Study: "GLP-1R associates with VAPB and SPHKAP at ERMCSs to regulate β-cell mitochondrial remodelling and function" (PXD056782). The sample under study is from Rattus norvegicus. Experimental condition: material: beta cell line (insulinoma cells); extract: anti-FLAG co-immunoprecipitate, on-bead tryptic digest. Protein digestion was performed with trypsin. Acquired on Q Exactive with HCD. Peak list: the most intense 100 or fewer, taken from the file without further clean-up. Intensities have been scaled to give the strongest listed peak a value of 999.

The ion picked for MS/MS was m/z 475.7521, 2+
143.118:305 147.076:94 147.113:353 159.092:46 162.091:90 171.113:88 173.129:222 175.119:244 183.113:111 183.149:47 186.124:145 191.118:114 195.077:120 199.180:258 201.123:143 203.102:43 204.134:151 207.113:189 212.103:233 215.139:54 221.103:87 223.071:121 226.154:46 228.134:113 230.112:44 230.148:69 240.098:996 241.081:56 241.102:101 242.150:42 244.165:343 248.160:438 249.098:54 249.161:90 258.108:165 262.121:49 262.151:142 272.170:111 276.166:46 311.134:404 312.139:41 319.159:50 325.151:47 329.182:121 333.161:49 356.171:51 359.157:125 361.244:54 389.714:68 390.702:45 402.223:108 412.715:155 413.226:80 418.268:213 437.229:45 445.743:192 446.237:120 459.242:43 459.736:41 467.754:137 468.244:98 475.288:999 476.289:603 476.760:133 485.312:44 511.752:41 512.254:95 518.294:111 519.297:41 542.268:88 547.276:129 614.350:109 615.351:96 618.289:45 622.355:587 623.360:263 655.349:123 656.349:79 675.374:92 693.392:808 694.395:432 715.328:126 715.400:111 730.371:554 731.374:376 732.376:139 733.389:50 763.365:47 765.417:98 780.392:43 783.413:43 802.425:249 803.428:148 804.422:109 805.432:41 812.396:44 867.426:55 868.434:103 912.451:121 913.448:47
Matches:
* EQAFGGLTK | firm, 99%
Mods: none
Chemical formula: C42H67N11O14
Calculated monoisotopic mass: 949.4869 Da
Mass error: +2.9 ppm
Protein: RNA exonuclease 4 (Rexo4, F7ESM1)
Residues: 241-249
Taxon: Rattus norvegicus
Order not shown by the fragments: E1-Q2, F4-G5
Matched peaks: 147.113 y(1)+ | 201.123 y(4)-NH3++ | 228.134 internal-GGL | 230.112 a(2)+ | 230.148 y(2)-H2O+ | 240.098 b(2)-H2O+ | 241.081 b(2)-NH3+ | 241.102 b(2)-H2O+ isotope | 248.160 y(2)+ | 249.161 y(2)+ isotope | 258.108 b(2)+ | 262.121 internal-FGG | 311.134 b(3)-H2O+ | 312.139 b(3)-H2O+ isotope | 329.182 internal-GGLT | 361.244 y(3)+ | 402.223 y(8)-H2O++ | 418.268 y(4)+ | 622.355 y(6)+ | 623.360 y(6)+ isotope | 693.392 y(7)+ | 694.395 y(7)+ isotope